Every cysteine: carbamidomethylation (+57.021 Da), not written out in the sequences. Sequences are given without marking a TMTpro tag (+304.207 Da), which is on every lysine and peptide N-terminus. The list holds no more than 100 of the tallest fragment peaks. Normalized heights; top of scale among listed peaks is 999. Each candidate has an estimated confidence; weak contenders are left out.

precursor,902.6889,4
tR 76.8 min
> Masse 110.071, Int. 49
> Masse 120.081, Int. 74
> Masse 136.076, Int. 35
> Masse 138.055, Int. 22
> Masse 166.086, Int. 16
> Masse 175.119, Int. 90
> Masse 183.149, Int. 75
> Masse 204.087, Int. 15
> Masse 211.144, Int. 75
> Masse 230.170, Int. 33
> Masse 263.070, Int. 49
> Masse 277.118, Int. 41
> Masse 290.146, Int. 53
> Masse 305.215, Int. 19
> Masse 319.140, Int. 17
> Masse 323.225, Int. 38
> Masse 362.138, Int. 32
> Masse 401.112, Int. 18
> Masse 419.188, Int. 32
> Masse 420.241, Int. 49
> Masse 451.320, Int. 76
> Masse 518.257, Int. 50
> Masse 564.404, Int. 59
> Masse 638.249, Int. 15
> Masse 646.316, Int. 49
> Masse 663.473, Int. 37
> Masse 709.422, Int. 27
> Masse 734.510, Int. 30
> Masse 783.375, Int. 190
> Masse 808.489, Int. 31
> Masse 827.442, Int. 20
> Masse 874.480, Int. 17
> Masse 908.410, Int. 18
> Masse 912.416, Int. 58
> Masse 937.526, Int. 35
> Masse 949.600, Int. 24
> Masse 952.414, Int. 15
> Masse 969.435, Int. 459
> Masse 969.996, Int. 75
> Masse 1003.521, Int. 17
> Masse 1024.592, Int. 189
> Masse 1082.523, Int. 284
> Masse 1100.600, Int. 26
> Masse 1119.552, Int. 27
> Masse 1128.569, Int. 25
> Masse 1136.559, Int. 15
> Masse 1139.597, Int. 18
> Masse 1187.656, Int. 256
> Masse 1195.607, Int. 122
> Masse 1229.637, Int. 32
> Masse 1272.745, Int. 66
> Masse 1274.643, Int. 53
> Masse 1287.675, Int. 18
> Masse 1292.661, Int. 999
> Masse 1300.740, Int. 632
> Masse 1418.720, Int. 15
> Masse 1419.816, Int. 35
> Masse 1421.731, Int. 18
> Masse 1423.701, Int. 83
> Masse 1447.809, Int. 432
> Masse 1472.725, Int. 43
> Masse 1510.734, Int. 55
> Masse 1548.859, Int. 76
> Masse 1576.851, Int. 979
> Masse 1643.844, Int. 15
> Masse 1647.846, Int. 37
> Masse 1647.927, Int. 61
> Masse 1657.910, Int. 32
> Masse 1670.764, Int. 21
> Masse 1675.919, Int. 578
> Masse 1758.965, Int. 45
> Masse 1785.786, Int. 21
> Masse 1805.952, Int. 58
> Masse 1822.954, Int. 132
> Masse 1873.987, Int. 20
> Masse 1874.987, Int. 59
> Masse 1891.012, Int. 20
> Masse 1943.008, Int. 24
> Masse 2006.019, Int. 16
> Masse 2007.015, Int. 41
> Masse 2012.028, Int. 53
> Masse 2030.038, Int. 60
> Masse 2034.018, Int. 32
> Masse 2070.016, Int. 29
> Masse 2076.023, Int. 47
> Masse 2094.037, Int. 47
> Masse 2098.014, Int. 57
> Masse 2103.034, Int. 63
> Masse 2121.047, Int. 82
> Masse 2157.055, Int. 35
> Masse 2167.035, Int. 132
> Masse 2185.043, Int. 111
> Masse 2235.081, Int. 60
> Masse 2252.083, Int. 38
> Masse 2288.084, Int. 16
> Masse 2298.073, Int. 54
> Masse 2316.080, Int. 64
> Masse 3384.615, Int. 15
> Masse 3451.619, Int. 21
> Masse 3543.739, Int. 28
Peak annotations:
imm(H)	110.071
imm(F)	120.081
imm(Y)	136.076
y1	175.119
internal PL-CO	183.149
internal PL	211.144
internal M[Oxidation]D	263.070
internal FE	277.118
y2	290.146
whole tag	305.215
internal VM[Oxidation]D	362.138
y3	419.188
b1	420.241
y4	518.257
y5	646.316
y6	783.375
y7	912.416
y8-NH3	952.414
y8	969.435
b4	1024.592
y9	1082.523
b5	1187.656
y10	1195.607
a6	1272.745
y11-H2O	1274.643
y11	1292.661
b6	1300.740
a7	1419.816
y12	1423.701
b7	1447.809
b20-H2O(2+)	1472.725
y13	1510.734
a8	1548.859
b8	1576.851
a9	1647.927
b9-H2O	1657.910
y14	1670.764
b9	1675.919
b10-CH4SO	1758.965
y15	1785.786
b10	1822.954
b11-CH4SO	1873.987
b12-CH4SO	2034.018
a12	2070.016
b12	2098.014
b13-CH4SO	2121.047
a13	2157.055
b13-H2O	2167.035
b13	2185.043
b14-CH4SO	2252.083
a14	2288.084
b14-H2O	2298.073
b14	2316.080
Assignment: DGKDYIFEVM[Oxidation]DCSMPLIGEHQVEDR (99%)
PTMs: oxidation on M10
Calculated monoisotopic mass: 3606.7290 Da
Precursor mass error: -0.7 ppm
Explained intensity: 83%
Observed mass: 3606.726 Da
Stretches of unproven order: G2-D4
Further peaks fit a co-eluting peptide: GLAYVEYENESQASQAVLK/3 at m/z 903.15, with y1 451.320, y2 564.404, y3 663.473, b4 709.422, y4 734.510, b5 808.489, b6 937.526, y6 949.600, b7 1100.600, b8 1229.637

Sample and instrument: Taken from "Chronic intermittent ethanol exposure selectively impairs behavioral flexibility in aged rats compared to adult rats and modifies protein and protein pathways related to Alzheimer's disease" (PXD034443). The sample material stems from Rattus norvegicus. Sample conditions: material: hippocampus; time: young adult (8 weeks old at start); tmt mix: ethanol gavage and water gavage rats; fraction: 22. Digestion was done with trypsin. Instrument used: Q Exactive HF.